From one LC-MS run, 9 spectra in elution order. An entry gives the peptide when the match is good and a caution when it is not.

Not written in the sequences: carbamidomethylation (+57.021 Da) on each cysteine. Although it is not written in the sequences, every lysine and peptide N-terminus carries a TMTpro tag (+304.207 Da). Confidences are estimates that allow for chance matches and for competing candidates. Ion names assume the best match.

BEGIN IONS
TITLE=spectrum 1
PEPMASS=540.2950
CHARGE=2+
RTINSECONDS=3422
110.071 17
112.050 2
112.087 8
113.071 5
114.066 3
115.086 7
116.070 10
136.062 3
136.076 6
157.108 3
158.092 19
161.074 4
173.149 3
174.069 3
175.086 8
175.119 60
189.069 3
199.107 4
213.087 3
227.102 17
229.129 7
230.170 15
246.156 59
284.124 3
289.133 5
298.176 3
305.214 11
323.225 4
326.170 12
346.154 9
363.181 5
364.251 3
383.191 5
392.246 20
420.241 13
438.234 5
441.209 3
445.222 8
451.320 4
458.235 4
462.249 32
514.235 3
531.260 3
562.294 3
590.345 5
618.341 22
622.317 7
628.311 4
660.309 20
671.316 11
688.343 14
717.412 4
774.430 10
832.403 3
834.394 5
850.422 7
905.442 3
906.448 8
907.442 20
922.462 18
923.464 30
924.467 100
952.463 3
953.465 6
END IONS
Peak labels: 112.087 imm R-NH3, 157.108 y(1)-H2O, 158.092 y(1)-NH3, 175.119 y(1), 289.133 y(2)-NH3, 305.214 whole tag, 326.170 internal PEV, 346.154 y(3)-NH3, 363.181 y(3), 364.251 a(1), 383.191 internal PEVG, 392.246 b(1), 445.222 y(4)-NH3, 462.249 y(4), 514.235 internal PEVGM, 590.345 a(3), 618.341 b(3), 671.316 y(6)-NH3, 688.343 y(6), 717.412 b(4), 774.430 b(5)
Top candidate: SPEVGMR [secure]
Precursor mass error: -1.0 ppm
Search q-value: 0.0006
Protein's organism: Homo sapiens
Observed mass: 1078.575 Da

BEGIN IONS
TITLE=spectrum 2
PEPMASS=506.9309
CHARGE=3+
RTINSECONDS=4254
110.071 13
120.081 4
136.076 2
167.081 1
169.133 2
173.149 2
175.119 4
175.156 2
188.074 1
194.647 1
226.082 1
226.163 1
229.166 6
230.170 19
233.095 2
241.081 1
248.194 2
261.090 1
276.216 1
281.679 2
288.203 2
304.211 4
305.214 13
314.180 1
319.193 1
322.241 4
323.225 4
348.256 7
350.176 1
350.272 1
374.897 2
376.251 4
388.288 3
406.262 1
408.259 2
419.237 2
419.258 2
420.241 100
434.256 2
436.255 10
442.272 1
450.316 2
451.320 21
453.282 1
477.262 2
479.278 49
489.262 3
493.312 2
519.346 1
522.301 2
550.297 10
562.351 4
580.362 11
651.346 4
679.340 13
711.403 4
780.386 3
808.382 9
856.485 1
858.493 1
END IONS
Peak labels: 226.163 y(1) 2+, 281.679 y(2)-H2O 2+, 305.214 whole tag, 408.259 a(1), 436.255 b(1), 451.320 y(1), 522.301 a(2), 550.297 b(2), 562.351 y(2)-H2O, 580.362 y(2), 651.346 a(3), 679.340 b(3), 711.403 y(3), 780.386 a(4), 808.382 b(4)
Top candidate: MNEEMEK [secure]
Precursor mass error: -0.4 ppm
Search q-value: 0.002
Protein's organism: Homo sapiens
Observed mass: 1517.771 Da

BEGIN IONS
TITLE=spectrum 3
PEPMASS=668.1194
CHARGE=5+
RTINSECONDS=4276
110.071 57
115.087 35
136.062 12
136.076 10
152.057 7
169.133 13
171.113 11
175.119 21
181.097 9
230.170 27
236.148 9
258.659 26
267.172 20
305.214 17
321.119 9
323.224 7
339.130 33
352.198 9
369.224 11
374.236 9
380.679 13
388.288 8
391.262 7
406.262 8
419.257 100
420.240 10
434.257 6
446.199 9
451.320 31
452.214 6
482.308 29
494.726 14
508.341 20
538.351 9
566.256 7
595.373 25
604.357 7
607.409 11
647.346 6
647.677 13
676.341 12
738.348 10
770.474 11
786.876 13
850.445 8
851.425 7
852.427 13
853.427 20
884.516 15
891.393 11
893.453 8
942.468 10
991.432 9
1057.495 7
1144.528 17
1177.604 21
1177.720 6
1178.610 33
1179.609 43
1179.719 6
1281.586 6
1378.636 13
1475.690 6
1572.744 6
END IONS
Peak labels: 110.071 imm H, 136.076 imm Y, 175.119 y(1), 305.214 whole tag, 391.262 a(1), 419.257 b(1), 676.341 b(3), 738.348 y(12) 2+, 786.876 y(13) 2+, 942.468 y(7), 1057.495 y(8), 1144.528 y(9), 1281.586 y(10), 1378.636 y(11), 1475.690 y(12), 1572.744 y(13)
Top candidate: NPCPTPPYHHQMPPPHSDTVEFYQR [probable]
Precursor mass error: +1.2 ppm
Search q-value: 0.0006
Protein's organism: Homo sapiens
Observed mass: 3335.561 Da

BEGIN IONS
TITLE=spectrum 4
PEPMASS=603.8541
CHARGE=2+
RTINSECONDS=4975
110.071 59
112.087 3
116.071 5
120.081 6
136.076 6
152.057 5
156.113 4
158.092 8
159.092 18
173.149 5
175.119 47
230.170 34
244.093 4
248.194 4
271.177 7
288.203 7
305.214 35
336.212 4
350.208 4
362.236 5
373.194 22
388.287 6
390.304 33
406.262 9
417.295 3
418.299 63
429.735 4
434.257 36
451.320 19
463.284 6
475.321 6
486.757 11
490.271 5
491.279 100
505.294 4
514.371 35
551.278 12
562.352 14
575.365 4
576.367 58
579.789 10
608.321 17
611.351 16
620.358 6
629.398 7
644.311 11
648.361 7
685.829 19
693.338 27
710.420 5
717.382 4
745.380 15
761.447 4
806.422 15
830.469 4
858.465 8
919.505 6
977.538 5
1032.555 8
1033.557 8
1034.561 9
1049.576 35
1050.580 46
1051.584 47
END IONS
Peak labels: 112.087 imm R-NH3, 158.092 y(1)-NH3, 175.119 y(1), 271.177 y(2)-NH3, 288.203 y(2), 305.214 whole tag, 362.236 b(1), 514.371 y(4), 629.398 y(5), 693.338 b(4), 806.422 b(5), 919.505 b(6)
Top candidate: GSEDLLLR [secure]
Precursor mass error: -0.3 ppm
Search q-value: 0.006
Protein's organism: Homo sapiens
Observed mass: 1205.694 Da
Looks chimeric with: SSEHINEGETAMLVCK (4+), giving 451.320 y(1), 608.321 b(3), 611.351 y(2), 710.420 y(3), 745.380 b(4), 858.465 b(5)

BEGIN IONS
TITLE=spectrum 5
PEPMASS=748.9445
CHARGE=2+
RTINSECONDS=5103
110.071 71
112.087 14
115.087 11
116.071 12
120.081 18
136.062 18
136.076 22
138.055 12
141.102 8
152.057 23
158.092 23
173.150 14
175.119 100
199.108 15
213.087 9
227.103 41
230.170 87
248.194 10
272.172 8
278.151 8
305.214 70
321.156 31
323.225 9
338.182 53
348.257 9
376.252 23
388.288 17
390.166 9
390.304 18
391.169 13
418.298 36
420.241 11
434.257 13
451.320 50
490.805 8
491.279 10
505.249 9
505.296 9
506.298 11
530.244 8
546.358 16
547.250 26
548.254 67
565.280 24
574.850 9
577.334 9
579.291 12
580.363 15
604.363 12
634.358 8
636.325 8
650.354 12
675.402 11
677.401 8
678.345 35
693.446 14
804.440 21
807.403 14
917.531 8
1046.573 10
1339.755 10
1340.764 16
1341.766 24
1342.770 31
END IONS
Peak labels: 305.214 whole tag, 390.304 a(1), 418.298 b(1), 451.320 y(1), 546.358 b(2), 580.363 y(2), 675.402 b(3), 693.446 y(3), 804.440 b(4), 917.531 b(5), 1046.573 b(6)
Top candidate: LQEELEK [uncertain] / LQEEIEK [outside chance]
Leucine and isoleucine cannot be told apart here.
Observed mass: 1495.874 Da

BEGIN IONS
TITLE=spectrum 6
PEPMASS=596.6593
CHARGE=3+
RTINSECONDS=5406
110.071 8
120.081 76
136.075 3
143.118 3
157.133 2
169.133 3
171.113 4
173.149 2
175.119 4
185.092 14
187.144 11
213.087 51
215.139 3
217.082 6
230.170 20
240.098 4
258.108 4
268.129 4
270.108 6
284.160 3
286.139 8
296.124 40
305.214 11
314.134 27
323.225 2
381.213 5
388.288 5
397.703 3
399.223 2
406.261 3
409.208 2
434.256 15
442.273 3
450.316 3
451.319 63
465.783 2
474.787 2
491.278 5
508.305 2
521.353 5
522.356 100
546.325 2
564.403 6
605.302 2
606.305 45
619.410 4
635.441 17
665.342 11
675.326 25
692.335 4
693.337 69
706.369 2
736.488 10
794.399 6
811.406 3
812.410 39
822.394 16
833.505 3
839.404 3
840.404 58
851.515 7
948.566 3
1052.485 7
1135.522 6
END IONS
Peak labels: 120.081 imm F, 185.092 internal PD-CO, 187.144 internal TL-CO, 213.087 internal PD, 215.139 internal TL, 217.082 internal DT, 296.124 internal PDT-H2O, 305.214 whole tag, 314.134 internal PDT, 406.261 a(1), 434.256 b(1), 451.319 y(1), 465.783 y(6)-H2O 2+, 474.787 y(6) 2+, 491.278 b(2), 522.356 y(2), 606.305 b(3), 635.441 y(3), 665.342 a(4), 675.326 b(4)-H2O, 693.337 b(4), 736.488 y(4), 812.410 a(5), 822.394 b(5)-H2O, 833.505 y(5)-H2O, 840.404 b(5), 851.515 y(5), 948.566 y(6), 1052.485 b(7), 1135.522 b(8)-H2O
Top candidate: EGDSFPDTLAK [secure]
Precursor mass error: -2.1 ppm
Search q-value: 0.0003
Protein's organism: Homo sapiens
Observed mass: 1786.956 Da

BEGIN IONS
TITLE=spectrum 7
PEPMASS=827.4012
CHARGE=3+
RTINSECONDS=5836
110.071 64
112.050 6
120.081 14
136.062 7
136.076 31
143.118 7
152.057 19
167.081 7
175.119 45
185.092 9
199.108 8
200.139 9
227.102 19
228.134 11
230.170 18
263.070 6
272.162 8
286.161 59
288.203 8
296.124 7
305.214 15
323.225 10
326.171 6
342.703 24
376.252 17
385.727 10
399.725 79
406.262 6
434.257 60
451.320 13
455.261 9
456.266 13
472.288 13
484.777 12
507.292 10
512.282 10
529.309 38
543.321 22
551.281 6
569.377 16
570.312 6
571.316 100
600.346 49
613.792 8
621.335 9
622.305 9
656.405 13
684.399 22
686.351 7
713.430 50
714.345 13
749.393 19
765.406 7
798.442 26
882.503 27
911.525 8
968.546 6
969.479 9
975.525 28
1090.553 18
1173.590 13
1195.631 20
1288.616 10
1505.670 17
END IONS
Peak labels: 110.071 imm H, 120.081 imm F, 167.081 internal PS-H2O, 175.119 y(1), 185.092 internal PS, 228.134 y(4)-NH3 2+, 263.070 internal DM(ox), 286.161 b(2) 2+, 288.203 y(2), 305.214 whole tag, 342.703 b(3) 2+, 399.725 b(4) 2+, 406.262 a(1), 434.257 b(1), 455.261 y(4)-NH3, 456.266 b(5) 2+, 472.288 y(4), 484.777 b(6) 2+, 512.282 y(5)-NH3, 529.309 y(5), 543.321 a(2), 571.316 b(2), 600.346 y(6), 613.792 b(8)-NH3 2+, 622.305 b(8) 2+, 656.405 a(3), 684.399 b(3), 713.430 y(7), 798.442 b(4), 911.525 b(5), 968.546 b(6), 975.525 y(9), 1090.553 y(10), 1173.590 y(11)-CH4SO, 1288.616 y(12)-CH4SO, 1505.670 b(10)
Top candidate: EHINLGCDM(ox)DFDIAGPSIR [secure]
Precursor mass error: +0.9 ppm
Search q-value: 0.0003
Protein's organism: Homo sapiens
Observed mass: 2479.182 Da

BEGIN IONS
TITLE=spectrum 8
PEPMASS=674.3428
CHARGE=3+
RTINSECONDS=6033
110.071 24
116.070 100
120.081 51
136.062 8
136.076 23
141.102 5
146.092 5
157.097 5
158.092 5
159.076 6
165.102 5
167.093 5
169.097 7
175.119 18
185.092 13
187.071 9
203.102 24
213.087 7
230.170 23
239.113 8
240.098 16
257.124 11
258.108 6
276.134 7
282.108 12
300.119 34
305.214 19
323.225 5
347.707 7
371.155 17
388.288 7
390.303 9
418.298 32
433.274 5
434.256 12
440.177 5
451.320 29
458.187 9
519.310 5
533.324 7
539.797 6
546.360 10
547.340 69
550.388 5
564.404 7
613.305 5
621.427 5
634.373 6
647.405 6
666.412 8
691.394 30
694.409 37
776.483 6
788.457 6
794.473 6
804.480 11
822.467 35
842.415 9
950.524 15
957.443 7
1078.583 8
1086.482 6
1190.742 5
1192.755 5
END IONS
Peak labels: 116.070 y(1), 120.081 imm F, 141.102 internal AP-CO, 159.076 internal AS, 169.097 internal AP, 185.092 y(2)-H2O, 187.071 internal GE, 203.102 y(2), 240.098 internal GEA-H2O, 257.124 internal QQ, 258.108 internal GEA, 276.134 internal FQ, 282.108 internal PSD-H2O, 300.119 internal PSD, 305.214 whole tag, 371.155 y(4)-H2O, 390.303 a(1), 418.298 b(1), 458.187 y(5)-H2O, 547.340 b(2), 666.412 a(3), 694.409 b(3), 794.473 a(4), 822.467 b(4), 950.524 b(5), 1078.583 b(6)
Top candidate: LEFQQQLGEAPSDASP [secure]
Precursor mass error: -0.4 ppm
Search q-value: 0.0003
Protein's organism: Homo sapiens
Observed mass: 2020.007 Da

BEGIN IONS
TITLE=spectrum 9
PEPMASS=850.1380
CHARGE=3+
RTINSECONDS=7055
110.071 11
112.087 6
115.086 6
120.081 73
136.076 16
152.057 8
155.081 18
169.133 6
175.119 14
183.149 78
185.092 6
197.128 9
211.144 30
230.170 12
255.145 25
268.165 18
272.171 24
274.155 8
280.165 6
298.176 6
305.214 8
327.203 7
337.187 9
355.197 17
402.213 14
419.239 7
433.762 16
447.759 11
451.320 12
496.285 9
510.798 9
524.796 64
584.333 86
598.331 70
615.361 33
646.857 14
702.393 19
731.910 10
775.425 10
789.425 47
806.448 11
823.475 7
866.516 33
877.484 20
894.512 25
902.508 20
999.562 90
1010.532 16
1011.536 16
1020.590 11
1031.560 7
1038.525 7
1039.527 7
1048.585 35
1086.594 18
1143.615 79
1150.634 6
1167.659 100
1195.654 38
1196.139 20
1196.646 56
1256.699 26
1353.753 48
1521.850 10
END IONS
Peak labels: 112.087 imm R-NH3, 120.081 imm F, 155.081 internal PG, 169.133 internal PV-CO, 175.119 y(1), 183.149 internal PL-CO, 185.092 internal SP, 197.128 internal PV, 211.144 internal PL, 255.145 y(2)-NH3, 268.165 internal PLG, 272.171 y(2), 280.165 internal SPL-H2O, 298.176 internal SPL, 305.214 whole tag, 355.197 internal PLGS, 402.213 y(3)-NH3, 419.239 y(3), 447.759 b(6) 2+, 496.285 b(7) 2+, 524.796 b(8) 2+, 598.331 b(9) 2+, 615.361 y(5), 646.857 b(10) 2+, 702.393 y(6), 731.910 b(12) 2+, 775.425 b(13) 2+, 789.425 y(7), 806.448 b(5)-NH3, 823.475 b(5), 866.516 a(6), 877.484 b(6)-NH3, 894.512 b(6), 902.508 y(8), 999.562 y(9), 1020.590 a(8), 1031.560 b(8)-NH3, 1048.585 b(8), 1086.594 y(10), 1143.615 y(11), 1167.659 a(9), 1195.654 b(9), 1256.699 y(12), 1353.753 y(13)
Top candidate: RTFGGAPGFPLGSPLSSPVFPR [secure]
Precursor mass error: -0.0 ppm
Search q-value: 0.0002
Protein's organism: Homo sapiens
Observed mass: 2547.392 Da

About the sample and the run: organism=Homo sapiens. The proteins were cleaved with trypsin. Instrument and fragmentation method: Orbitrap Exploris 480, HCD.